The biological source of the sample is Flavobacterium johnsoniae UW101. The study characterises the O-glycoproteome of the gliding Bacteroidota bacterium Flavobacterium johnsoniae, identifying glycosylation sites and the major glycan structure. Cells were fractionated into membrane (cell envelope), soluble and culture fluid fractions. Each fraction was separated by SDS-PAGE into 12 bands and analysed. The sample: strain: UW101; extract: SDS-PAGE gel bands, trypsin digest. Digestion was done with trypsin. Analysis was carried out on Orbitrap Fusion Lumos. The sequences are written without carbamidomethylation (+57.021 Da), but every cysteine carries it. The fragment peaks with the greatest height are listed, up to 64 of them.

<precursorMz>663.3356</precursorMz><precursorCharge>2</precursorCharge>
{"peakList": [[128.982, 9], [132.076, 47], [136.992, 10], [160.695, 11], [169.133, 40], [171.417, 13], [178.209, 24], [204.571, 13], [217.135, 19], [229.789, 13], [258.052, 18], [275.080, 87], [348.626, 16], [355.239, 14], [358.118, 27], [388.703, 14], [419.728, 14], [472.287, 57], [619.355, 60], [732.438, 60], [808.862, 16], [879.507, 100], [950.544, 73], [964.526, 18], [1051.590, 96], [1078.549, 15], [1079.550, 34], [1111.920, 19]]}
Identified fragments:
m/z 472.287: y4
m/z 619.355: y5
m/z 732.438: y6
m/z 879.507: y7
m/z 950.544: y8
m/z 1051.590: y9
m/z 275.080: b2
m/z 258.052: b2-NH3
m/z 358.118: b3-H2O
Possible sequences:
#1 NCTAFLFPSIR	99%
Mods: only the fixed ones
Theoretical neutral mass: 1324.6598 Da
Precursor error: -2.4 ppm
Explained intensity: 62%
Bonds covered: 6 of 10
From protein: Candidate alpha-glycosyltransferase Glycosyltransferase family 4 (Fjoh_2517, A5FGX9)
Residues the ladder does not order: N1-C2, P8-R11